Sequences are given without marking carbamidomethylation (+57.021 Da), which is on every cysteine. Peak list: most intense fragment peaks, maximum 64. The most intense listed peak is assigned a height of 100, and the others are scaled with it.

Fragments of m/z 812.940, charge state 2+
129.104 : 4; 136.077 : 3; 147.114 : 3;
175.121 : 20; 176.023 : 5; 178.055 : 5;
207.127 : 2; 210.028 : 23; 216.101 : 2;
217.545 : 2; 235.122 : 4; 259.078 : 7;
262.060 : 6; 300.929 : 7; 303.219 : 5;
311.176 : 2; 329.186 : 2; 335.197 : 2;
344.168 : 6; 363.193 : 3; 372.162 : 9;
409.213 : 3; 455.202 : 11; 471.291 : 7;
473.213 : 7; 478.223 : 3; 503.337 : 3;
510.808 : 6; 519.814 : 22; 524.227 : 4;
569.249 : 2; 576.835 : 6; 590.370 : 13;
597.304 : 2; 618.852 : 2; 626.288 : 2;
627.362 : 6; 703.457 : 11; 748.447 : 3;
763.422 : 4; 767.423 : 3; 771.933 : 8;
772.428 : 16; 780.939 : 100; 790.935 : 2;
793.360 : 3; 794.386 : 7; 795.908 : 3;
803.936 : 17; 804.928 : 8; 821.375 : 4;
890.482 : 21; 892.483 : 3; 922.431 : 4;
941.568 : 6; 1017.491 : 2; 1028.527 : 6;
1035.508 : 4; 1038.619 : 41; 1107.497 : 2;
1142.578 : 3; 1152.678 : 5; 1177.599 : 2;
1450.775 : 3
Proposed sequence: [Gln->pyro-Glu]-QM[Oxidation]ITNPHTISSIKR
P(correct): 0.99
Runners-up: -
PTMs: cyclisation to pyroglutamate on the N-terminus and oxidation on M2 | Molecular formula: C69H117N21O22S | Calculated monoisotopic mass: 1623.8403 Da | Matched intensity: 65% | Cleavages seen: 11 of 13 | Protein's organism: Brochothrix thermosphacta | Precursor neutral mass: 1623.865 Da | Residues the ladder does not order: Q1-M2, S11-I12
What each peak is: 175.121: y1 | 303.219: y2 | 503.337: y4 | 590.370: y5 | 703.457: y6 | 941.568: y8 | 471.291: y8++ | 1038.619: y9 | 519.814: y9++ | 576.835: y10++ | 627.362: y11++ | 259.078: b2 | 372.162: b3 | 473.213: b4 | 821.375: b7 | 1035.508: b9 | 510.808: y9-H2O++ | 618.852: y11-NH3++ | 409.213: b4-CH4SO | 455.202: b4-H2O | 569.249: b5-H2O | 1017.491: b9-H2O | 344.168: a3 | 780.939: p-CH4SO++ | 803.936: p-H2O++ | 207.127: int PH-CO | 216.101: int TN | 235.122: int PH | 311.176: int ITN-H2O | 329.186: int ITN

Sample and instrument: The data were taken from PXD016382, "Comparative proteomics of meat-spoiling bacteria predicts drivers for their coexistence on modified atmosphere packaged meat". Digestion was done with trypsin. Note that the data were acquired on Q Exactive HF-X with HCD fragmentation.